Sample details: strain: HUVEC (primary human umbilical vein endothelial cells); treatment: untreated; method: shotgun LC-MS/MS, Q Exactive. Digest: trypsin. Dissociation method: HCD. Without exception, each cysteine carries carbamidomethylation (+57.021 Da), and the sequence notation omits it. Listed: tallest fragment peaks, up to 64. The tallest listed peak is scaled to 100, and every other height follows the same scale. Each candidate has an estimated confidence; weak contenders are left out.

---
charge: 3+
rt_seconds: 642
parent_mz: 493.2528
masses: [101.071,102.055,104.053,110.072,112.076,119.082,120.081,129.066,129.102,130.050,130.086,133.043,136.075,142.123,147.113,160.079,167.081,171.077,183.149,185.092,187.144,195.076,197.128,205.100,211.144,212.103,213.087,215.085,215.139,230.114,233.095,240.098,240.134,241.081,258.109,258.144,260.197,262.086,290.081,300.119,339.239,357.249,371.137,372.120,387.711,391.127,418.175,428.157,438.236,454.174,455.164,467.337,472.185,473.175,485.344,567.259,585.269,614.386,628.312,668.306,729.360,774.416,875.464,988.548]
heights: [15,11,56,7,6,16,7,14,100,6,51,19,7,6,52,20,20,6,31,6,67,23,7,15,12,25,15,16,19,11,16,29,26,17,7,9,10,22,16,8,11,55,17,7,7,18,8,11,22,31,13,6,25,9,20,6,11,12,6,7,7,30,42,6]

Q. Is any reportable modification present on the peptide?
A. No reportable modification.

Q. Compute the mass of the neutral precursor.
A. The m/z less the proton mass (1.00728), all multiplied by 3, is 1476.737 Da.

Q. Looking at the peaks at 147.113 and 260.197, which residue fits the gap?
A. The spacing comes out at 113.084. That corresponds to leucine or isoleucine (L/I), residue mass 113.084.

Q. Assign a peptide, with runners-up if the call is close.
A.
* QEMTLTCEKPIK | 99%

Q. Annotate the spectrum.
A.
ion	m/z
a1	101.07
imm. E	102.06
imm. M	104.05
y1-H2O	129.10
y1-NH3	130.09
imm. C(cam)	133.04
y1	147.11
internal-PI-CO	183.15
internal-TL-CO	187.14
internal-TL-H2O	197.13
internal-MT-CO	205.10
internal-PI	211.14
internal-MT-H2O	215.09
internal-TL	215.14
a2	230.11
internal-MT	233.10
b2-H2O	240.10
internal-EK-H2O	240.13
b2-NH3	241.08
b2	258.11
internal-EK	258.14
y2	260.20
internal-TC	262.09
internal-CE	290.08
y3-H2O	339.24
y3	357.25
b3-H2O	371.14
b3-NH3	372.12
y6^2	387.71
internal-TCE	391.13
internal-CEK	418.18
y7^2	438.24
b4-H2O	472.19
y4	485.34
b5-H2O	585.27
y5	614.39
y6	774.42
y7	875.46
y8	988.55

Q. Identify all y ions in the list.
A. y1, y2, y3, y4, y5, y6, y7 and y8.

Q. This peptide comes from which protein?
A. Multimerin-1 (MMRN1, Q13201), residues 468 to 479.

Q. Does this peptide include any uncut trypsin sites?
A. No missed cleavages.